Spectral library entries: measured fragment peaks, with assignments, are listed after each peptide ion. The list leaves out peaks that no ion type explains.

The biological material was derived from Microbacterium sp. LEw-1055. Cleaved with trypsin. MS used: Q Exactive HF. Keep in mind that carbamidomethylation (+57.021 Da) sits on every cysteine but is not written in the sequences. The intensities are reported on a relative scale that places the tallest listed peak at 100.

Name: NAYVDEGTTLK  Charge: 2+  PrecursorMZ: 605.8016
84.081 10 immonium K-NH3
87.056 6 a1
88.040 13 immonium D
129.102 12 y1-H2O
136.076 100 immonium Y
147.113 12 y1
158.092 68 a2
186.087 31 b2
207.111 4 internal-AY-CO
235.107 4 internal-AY
331.142 5 b3-H2O
332.123 4 b3-NH3
349.148 20 b3
361.244 11 y3
403.145 3 internal-DEGT
519.314 5 y5
648.354 11 y6
763.390 22 y7
862.442 14 y8
1025.516 5 y9
Confidence in the match: 0.99

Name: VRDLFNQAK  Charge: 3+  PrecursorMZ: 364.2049
84.045 4 immonium Q-NH3
84.081 25 immonium K-NH3
86.097 50 immonium L/I
120.081 100 b2-NH3++
129.102 14 y1-H2O
130.086 4 y1-NH3
147.113 5 y1
218.151 6 y2
371.203 30 b3
460.249 6 y4
484.287 6 b4
Confidence in the match: 0.99

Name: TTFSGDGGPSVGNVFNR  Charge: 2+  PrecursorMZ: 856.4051
120.081 100 immonium F
175.106 8 a2
175.121 14 y1
185.092 21 b2-H2O
203.103 21 b2
207.113 6 internal-FS-CO
235.108 15 internal-FS
249.123 5 internal-TF
289.161 12 y2
332.161 15 b3-H2O
407.159 5 internal-FSGD
436.231 9 y3
706.363 55 y6
805.430 16 y7
989.514 40 y9
1046.532 23 y10
1103.562 38 y11
1218.594 7 y12
1275.607 19 y13
1509.703 5 y15
Confidence in the match: 0.99